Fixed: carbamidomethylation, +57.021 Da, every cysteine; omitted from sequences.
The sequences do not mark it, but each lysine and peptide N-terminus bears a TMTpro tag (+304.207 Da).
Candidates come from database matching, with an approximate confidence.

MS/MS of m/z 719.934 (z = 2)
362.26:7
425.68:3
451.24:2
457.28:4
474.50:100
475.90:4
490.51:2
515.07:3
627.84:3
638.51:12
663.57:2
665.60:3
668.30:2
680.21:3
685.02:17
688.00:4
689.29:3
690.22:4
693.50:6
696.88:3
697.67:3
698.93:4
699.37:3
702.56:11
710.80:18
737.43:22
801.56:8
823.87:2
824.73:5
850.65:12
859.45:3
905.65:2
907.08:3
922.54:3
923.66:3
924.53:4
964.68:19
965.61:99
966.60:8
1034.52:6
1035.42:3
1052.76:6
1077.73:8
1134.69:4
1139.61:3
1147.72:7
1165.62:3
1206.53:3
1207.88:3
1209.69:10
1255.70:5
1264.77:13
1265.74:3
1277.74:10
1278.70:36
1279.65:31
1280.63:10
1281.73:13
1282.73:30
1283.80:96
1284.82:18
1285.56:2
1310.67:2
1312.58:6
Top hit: GLYVIDSIVR (confidence 99%)
PTMs: only the fixed ones | Molecular formula: C60[13C]7H112N14[15N]2O18 | Cleavages seen: 9 of 9 | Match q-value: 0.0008 | Measured neutral mass: 1437.853 Da | Peptide ends: one end was not made by the enzyme
Annotated peaks:
b1	362.26
y4	474.50
b3	638.51
y6	702.56
precursor-H2O^2	710.80
b4	737.43
y7	801.56
b5	850.65
y8	964.68
b6	965.61
b6 13C	966.60
b7	1052.76
y9	1077.73
b8-H2O	1147.72
b8	1165.62
b9	1264.77
b9 13C	1265.74

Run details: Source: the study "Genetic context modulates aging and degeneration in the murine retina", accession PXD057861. The biological material was derived from Mus musculus. Recorded for this sample: material: retina; mixed conditions: nine mouse strains at 4, 12 and 18 months, both sexes, plus pooled carrier channel. The enzyme used for digestion was trypsin. Data were collected with CID fragmentation on Orbitrap Eclipse. Fragments were measured at unit resolution, so match them within 0.5 m/z.